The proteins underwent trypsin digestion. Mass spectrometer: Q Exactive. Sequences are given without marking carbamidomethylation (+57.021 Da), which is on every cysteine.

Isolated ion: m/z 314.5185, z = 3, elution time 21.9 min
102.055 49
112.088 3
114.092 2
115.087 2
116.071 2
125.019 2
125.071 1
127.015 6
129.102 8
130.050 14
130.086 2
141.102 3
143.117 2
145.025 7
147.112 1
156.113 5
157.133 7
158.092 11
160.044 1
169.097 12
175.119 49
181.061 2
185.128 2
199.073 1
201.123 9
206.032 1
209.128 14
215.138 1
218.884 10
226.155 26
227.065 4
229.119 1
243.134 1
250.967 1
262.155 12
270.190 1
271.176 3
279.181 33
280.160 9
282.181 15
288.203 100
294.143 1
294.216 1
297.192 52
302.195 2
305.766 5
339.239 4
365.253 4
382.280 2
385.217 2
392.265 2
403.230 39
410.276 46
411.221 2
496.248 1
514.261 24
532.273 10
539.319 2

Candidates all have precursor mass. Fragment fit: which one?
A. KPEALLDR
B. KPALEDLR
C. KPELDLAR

B: KPALEDLR. b and y ions with a match: 4 for A, 8 for B and 2 for C.

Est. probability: 99%
Peak labels:
m/z 175.119: y1
m/z 288.203: y2
m/z 403.230: y3
m/z 532.273: y4
m/z 226.155: b2
m/z 297.192: b3
m/z 410.276: b4
m/z 539.319: b5
m/z 158.092: y1-NH3
m/z 270.190: y2-H2O
m/z 271.176: y2-NH3
m/z 385.217: y3-H2O
m/z 514.261: y4-H2O
m/z 209.128: b2-NH3
m/z 279.181: b3-H2O
m/z 392.265: b4-H2O
m/z 382.280: a4
m/z 141.102: int PA-CO
m/z 157.133: int AL-CO
m/z 169.097: int PA
m/z 185.128: int AL
m/z 201.123: int DL-CO
m/z 215.138: int LE-CO
m/z 229.119: int DL
m/z 243.134: int LE
m/z 282.181: int PAL
m/z 411.221: int PALE
m/z 102.055: imm. E
m/z 112.088: imm. R-NH3